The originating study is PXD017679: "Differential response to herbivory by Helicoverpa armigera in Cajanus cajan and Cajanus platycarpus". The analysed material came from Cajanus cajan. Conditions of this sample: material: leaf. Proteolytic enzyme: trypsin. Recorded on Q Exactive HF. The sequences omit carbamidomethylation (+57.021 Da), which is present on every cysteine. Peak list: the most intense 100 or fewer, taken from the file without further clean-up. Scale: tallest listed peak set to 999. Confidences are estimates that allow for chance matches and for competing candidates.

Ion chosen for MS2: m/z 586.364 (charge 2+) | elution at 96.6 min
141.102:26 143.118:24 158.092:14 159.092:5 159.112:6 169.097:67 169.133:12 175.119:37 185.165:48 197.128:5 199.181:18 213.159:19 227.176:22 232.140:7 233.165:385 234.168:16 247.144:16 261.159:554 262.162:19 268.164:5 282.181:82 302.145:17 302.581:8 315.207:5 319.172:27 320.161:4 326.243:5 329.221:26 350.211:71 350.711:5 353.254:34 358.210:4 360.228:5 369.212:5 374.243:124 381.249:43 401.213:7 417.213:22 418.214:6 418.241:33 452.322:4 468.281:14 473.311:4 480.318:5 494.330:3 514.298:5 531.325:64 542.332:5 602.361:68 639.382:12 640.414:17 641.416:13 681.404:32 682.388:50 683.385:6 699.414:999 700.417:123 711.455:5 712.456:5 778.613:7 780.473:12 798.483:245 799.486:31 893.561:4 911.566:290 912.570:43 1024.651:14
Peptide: FLIVPALVSGR (99%)
Elemental formula: C56H94N14O13
Calculated mass: 1170.7125 Da
Share of listed intensity explained: 94%
Bonds covered: 10 of 10
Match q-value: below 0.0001
Observed mass: 1170.713 Da
Explained peaks: y1 175.12; y2 232.14; y3 319.17; y4 418.24; y5 531.33; y6 602.36; y7 699.41; y7(2+) 350.21; y8 798.48; y9 911.57; y10 1024.65; b2 261.16; b3 374.24; b4 473.31; y1-17 158.09; y3-17 302.15; y4-17 401.21; y5-17 514.30; y7-18 681.40; y7-17 682.39; y8-18 780.47; y9-18 893.56; a2 233.17; internal PA-28 141.10; internal PA 169.10; internal VP-28 169.13; internal IV-28 185.17; internal VP 197.13; internal LI-28 199.18; internal IV 213.16; internal LI 227.18; internal VPA 268.16; internal PAL 282.18; internal LIV 326.24; internal IVPA 381.25; internal PALVS 468.28; a2 isotope 234.17; b2 isotope 262.16; y7(2+) isotope 350.71; y7 isotope 700.42; y8 isotope 799.49; y9 isotope 912.57